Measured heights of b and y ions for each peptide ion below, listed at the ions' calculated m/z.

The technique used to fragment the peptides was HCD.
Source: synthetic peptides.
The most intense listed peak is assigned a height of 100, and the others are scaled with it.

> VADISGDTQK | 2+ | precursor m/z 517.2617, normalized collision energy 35
635.30 ... 100 <y6> / 863.41 ... 78 <y8> / 286.14 ... 63 <b3> / 171.11 ... 47 <b2> / 934.45 ... 42 <y9>
748.38 ... 31 <y7> / 376.22 ... 25 <y3> / 548.27 ... 23 <y5> / 275.17 ... 9 <y2> / 491.25 ... 6 <y4>
147.11 ... 5 <y1>

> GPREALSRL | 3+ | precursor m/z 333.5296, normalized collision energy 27
375.24 ... 100 <y3> / 511.26 ... 38 <b5> / 488.32 ... 29 <y4> / 422.75 ... 11 <y7^2> / 440.23 ... 10 <b4>
471.28 ... 7 <y8^2> / 559.36 ... 5 <y5> / 132.10 ... 4 <y1> / 256.13 ... 4 <b5^2> / 288.20 ... 4 <y2>
311.18 ... 3 <b3> / 244.66 ... 2 <y4^2> / 220.62 ... 2 <b4^2> / 155.08 ... 1 <b2> / 624.35 ... 1 <b6>
188.12 ... 1 <y3^2> / 156.09 ... 1 <b3^2>

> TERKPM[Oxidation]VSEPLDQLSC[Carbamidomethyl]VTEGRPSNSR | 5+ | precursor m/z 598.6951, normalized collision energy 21
675.31 ... 100 <y12^2> / 764.38 ... 47 <b13^2> / 631.80 ... 35 <y11^2> / 642.83 ... 30 <b11^2> / 731.86 ... 24 <y13^2>
700.35 ... 19 <b12^2> / 551.78 ... 19 <y10^2> / 502.25 ... 19 <y9^2> / 537.77 ... 18 <b9^2> / 586.29 ... 15 <b10^2>
450.55 ... 10 <y12^3> / 467.23 ... 10 <b12^3> / 547.62 ... 10 <b14^3> / 576.63 ... 9 <b15^3> / 509.92 ... 7 <b13^3>
820.92 ... 6 <b14^2> / 795.89 ... 5 <y14^2> / 853.40 ... 4 <y15^2> / 488.24 ... 4 <y13^3> / 421.54 ... 4 <y11^3>
387.20 ... 3 <b3> / 387.20 ... 3 <y7^2> / 451.73 ... 3 <y8^2> / 530.93 ... 3 <y14^3> / 473.24 ... 2 <b8^2>
428.89 ... 2 <b11^3> / 569.27 ... 2 <y15^3> / 864.44 ... 2 <b15^2> / 391.20 ... 1 <b10^3> / 696.67 ... 1 <b18^3>
376.19 ... 1 <y3> / 560.28 ... 1 <y5> / 944.45 ... 1 <b16^2> / 1074.52 ... 1 <b9> / 368.19 ... 1 <y10^3>
335.17 ... 1 <y9^3> / 231.10 ... 1 <b2>

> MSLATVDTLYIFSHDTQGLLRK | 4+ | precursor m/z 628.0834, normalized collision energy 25
789.43 ... 100 <y13^2> / 954.00 ... 83 <y16^2> / 707.89 ... 62 <y12^2> / 726.72 ... 53 <y19^3> / 651.35 ... 48 <y11^2>
764.42 ... 38 <y20^3> / 1003.54 ... 37 <y17^2> / 703.04 ... 37 <y18^3> / 1089.58 ... 35 <y19^2> / 219.08 ... 35 <b2>
1054.06 ... 34 <y18^2> / 669.36 ... 27 <y17^3> / 896.49 ... 21 <y15^2> / 845.97 ... 20 <y14^2> / 636.34 ... 17 <y16^3>
332.16 ... 16 <b3> / 526.62 ... 16 <y13^3> / 793.43 ... 14 <y21^3> / 586.40 ... 12 <y5> / 577.82 ... 12 <y10^2>
403.20 ... 11 <b4> / 147.11 ... 8 <y1>

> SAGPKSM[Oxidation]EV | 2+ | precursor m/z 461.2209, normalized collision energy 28
763.37 ... 100 <y7> / 804.36 ... 94 <b8> / 159.08 ... 82 <b2> / 118.09 ... 51 <y1> / 675.31 ... 51 <b7>
706.34 ... 29 <y6> / 216.10 ... 23 <b3> / 402.68 ... 11 <b8^2> / 338.16 ... 11 <b7^2> / 528.28 ... 10 <b6>
382.19 ... 10 <y7^2> / 609.29 ... 9 <y5> / 441.25 ... 5 <b5> / 247.13 ... 4 <y2> / 353.68 ... 4 <y6^2>

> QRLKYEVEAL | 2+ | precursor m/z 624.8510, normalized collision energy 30
559.30 ... 100 <b9^2> / 818.45 ... 78 <b6> / 523.79 ... 75 <b8^2> / 917.52 ... 59 <b7> / 132.10 ... 52 <y1>
1046.56 ... 50 <b8> / 459.26 ... 46 <b7^2> / 203.14 ... 43 <y2> / 526.35 ... 38 <b4> / 409.73 ... 32 <b6^2>
689.41 ... 19 <b5> / 285.17 ... 18 <b2> / 398.25 ... 14 <b3> / 332.18 ... 12 <y3> / 431.25 ... 10 <y4>
1117.60 ... 6 <b9> / 345.21 ... 3 <b5^2>

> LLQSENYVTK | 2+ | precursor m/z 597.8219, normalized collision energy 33
840.41 ... 100 <y7> / 968.47 ... 81 <y8> / 227.18 ... 43 <b2> / 248.16 ... 35 <y2> / 753.38 ... 18 <y6>
624.34 ... 17 <y5> / 347.23 ... 17 <y3> / 147.11 ... 15 <y1> / 1081.55 ... 14 <y9> / 510.29 ... 13 <y4>
484.74 ... 9 <y8^2> / 355.23 ... 8 <b3> / 541.28 ... 5 <y9^2> / 442.27 ... 1 <b4> / 420.71 ... 1 <y7^2>
848.41 ... 1 <b7> / 1048.53 ... 1 <b9>

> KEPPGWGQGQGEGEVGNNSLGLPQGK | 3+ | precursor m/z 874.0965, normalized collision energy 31
429.25 ... 100 <y4> / 599.35 ... 23 <y6> / 1084.57 ... 17 <y11> / 204.13 ... 12 <y2> / 799.47 ... 9 <y8>
712.44 ... 8 <y7> / 913.51 ... 7 <y9> / 1182.07 ... 6 <y24^2> / 542.33 ... 5 <y5> / 258.14 ... 5 <b2>
332.19 ... 5 <y3> / 1065.51 ... 4 <b10> / 1027.55 ... 4 <y10> / 1183.64 ... 4 <y12> / 147.11 ... 4 <y1>
695.35 ... 3 <b6> / 1251.58 ... 3 <b12> / 1437.64 ... 3 <b14> / 719.32 ... 3 <b14^2> / 1369.71 ... 2 <y14>
880.43 ... 2 <b8> / 355.20 ... 2 <b3> / 854.39 ... 1 <b17^2> / 752.37 ... 1 <b7> / 533.26 ... 1 <b10^2>
768.86 ... 1 <b15^2>

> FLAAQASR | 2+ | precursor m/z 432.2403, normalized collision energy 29
603.32 ... 100 <y6> / 261.16 ... 25 <b2> / 532.28 ... 22 <y5> / 175.12 ... 13 <y1> / 461.25 ... 12 <y4>
716.40 ... 9 <y7> / 332.20 ... 5 <b3> / 333.19 ... 4 <y3>

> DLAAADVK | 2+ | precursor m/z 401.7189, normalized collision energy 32
246.18 ... 100 <y2> / 574.32 ... 76 <y6> / 229.12 ... 66 <b2> / 147.11 ... 34 <y1> / 503.28 ... 33 <y5>
432.25 ... 20 <y4> / 361.21 ... 20 <y3> / 300.16 ... 11 <b3> / 371.19 ... 1 <b4> / 442.23 ... 1 <b5>
687.40 ... 1 <y7> / 287.66 ... 1 <y6^2> / 252.14 ... 1 <y5^2>

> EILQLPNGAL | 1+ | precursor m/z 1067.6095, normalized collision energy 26
471.26 ... 100 <y5> / 597.36 ... 22 <b5> / 584.34 ... 18 <y6> / 484.28 ... 18 <b4> / 936.51 ... 10 <b9>
712.40 ... 7 <y7> / 356.22 ... 4 <b3> / 243.13 ... 3 <b2> / 865.48 ... 3 <b8> / 825.48 ... 3 <y8>